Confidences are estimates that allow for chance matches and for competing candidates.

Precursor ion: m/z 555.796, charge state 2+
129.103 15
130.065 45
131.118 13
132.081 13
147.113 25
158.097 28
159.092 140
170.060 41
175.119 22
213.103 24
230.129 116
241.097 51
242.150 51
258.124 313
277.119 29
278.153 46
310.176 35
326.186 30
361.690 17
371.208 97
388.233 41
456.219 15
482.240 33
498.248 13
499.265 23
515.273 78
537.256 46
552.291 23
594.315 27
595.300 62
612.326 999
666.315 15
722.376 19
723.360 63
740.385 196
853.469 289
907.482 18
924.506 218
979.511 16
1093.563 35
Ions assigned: y1 +R 175.119; y4 +PGW 515.273; y5 +P 612.326; y6 +Q 740.385; y7 +L 853.469; y8 +A 924.506; b2 +WA 258.124; b3 +L 371.208; b4 +Q 499.265; y4-17 498.248; y5-17 595.300; y6-17 723.360; y8-17 907.482; b4-17 482.240; a2 230.129; int LQ 242.150; Imm-W 159.092
Match: WALQPPGWR
Match confidence: 99%
PTMs: none
Monoisotopic mass: 1109.5770 Da
Share of listed intensity explained: 81%
Bond coverage: 6 of 8
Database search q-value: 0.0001
Protein match: Glycylpeptide N-tetradecanoyltransferase (LOC118279516, A0A2H1WVX7)
Position in protein: 174-182

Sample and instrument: Species listed for the study: Spodoptera frugiperda and Trichoplusia ni. The sample: strain: High Five; material: cells; extract: tryptic peptides, high pH reversed-phase prefractionated; method: MaxQuant Andromeda peak list, HCD FTMS. Digestion of the proteins employed trypsin. Peaks come from MaxQuant's processed lists, in which most multiply charged fragments are given as 1+.